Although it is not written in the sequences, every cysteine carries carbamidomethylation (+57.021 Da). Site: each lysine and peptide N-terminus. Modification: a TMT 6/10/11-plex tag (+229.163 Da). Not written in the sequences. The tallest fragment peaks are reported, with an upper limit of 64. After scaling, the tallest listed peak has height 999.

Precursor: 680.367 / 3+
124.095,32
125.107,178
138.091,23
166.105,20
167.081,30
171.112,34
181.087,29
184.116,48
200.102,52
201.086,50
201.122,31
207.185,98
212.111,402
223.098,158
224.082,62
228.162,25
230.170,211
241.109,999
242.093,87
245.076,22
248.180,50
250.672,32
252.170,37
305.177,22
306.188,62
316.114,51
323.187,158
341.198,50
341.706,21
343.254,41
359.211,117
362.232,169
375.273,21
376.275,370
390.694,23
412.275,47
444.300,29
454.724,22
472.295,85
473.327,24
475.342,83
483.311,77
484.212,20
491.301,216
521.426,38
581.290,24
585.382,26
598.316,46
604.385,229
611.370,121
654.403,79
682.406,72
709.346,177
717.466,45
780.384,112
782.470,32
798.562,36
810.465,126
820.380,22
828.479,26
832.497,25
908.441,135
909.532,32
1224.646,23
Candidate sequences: {"LS[+79.9663]AQAQVAEDILDK": "confident, 99%"}
PTMs: phosphorylation on S2; Monoisotopic mass: 2038.0753 Da; Share of listed intensity explained: 36%; Backbone bonds with an ion: 10 of 13; Source protein: GTPase-activating protein and VPS9 domain-containing protein 1 (GAPVD1, Q14C86); Residues: 1022-1035; Residues whose order the peaks leave open: S2-A3, V7-E9
Fragment assignments: y1 376.275, y3 604.385, y2 491.301, cleaved tag 230.170, b4 709.346, b6 908.441, b6-H3PO4 810.465, b4-H3PO4 611.370, b5 780.384, b3-H3PO4 483.311, b5-H3PO4 682.406, AED internal 316.114, b2-H3PO4 412.275, y4 717.466, b1 343.254, b7-H3PO4 909.532, y5 832.497, b3 581.290, b10-H3PO4 1224.646

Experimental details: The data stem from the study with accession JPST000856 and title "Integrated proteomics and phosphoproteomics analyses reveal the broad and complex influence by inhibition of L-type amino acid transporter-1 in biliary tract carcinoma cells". The sample originates from Homo sapiens. Four biliary tract cancer cell lines were treated with the LAT1-specific inhibitor JPH203 to examine changes in protein expression and phosphorylation signalling. Treated and control samples of each cell line were labelled with tandem mass tags and analysed as whole proteome and as IMAC-enriched phosphoproteome, each labelled set split into several fractions. Proteins were subjected to digestion with trypsin. Spectra were acquired on Q Exactive.